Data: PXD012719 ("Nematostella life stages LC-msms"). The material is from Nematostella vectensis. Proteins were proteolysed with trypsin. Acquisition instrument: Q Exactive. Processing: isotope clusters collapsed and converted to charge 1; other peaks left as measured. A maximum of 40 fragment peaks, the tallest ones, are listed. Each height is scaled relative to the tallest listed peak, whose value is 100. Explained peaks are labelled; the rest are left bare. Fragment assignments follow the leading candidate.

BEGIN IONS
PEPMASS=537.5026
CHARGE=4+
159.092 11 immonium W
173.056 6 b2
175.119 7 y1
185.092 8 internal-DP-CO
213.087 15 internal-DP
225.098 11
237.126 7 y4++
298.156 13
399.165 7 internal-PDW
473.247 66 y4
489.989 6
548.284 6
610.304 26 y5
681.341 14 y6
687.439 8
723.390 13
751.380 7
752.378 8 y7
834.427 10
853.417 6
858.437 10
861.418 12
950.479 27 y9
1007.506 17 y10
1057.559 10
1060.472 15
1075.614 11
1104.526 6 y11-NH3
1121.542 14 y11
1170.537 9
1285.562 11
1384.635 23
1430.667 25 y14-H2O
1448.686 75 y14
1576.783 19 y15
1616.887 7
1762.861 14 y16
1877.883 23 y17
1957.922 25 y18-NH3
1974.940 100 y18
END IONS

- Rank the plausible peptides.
  GDPDWKPTENGPTAAHPNSR (secure, 99%)

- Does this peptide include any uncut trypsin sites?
  No.

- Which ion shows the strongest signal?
  That's y18 at m/z 1974.940, in other words the last 18 residues (PDWKPTENGPTAAHPNSR), charge 1+.

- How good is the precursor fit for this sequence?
  Since the calculated m/z is 537.5030, the error works out to -0.7 ppm.

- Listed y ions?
  y1, y4, y5, y6, y7, y9, y10, y11, y14, y15, y16, y17 and y18.